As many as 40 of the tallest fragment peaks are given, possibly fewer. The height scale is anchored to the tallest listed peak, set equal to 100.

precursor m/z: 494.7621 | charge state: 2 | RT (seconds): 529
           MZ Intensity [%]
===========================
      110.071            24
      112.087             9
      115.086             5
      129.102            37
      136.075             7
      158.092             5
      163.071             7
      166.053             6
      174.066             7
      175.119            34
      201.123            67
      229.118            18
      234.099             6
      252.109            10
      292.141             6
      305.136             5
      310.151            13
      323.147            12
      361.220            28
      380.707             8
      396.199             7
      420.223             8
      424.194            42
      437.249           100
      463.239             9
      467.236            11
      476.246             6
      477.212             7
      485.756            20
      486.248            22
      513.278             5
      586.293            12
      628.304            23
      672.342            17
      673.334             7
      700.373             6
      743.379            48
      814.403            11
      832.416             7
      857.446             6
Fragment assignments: y1 +R 175.119 | y3 +VS 361.220 | y4 +D 476.246 | y7(2+) +AGR 380.707 | y8(2+) +I 437.249 | b2 +DI 229.118 | b5 +AGR 513.278 | b6 +D 628.304 | b8 +VS 814.403 | y1-NH3 158.092 | y6-NH3 672.342 | y7-NH3 743.379 | a2 201.123 | precursor-H2O(2+) 485.756 | precursor-NH3(2+) 486.248 | imm. R-NH3 112.087
Sequence: DIAGRDVSR
Estimated confidence: very high, 99%
Modified residues: none | Chemical formula: C39H69N15O15

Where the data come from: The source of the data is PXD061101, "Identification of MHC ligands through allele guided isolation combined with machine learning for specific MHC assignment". Sampled organism(s): Homo sapiens. Conditions of this sample: strain: LP-1; material: cell line MHC class I immunopeptides; extract: 35% acetonitrile C18 elution. The peptides were measured without protease digestion. The measurements used Q Exactive as the mass spectrometer and HCD for fragmentation.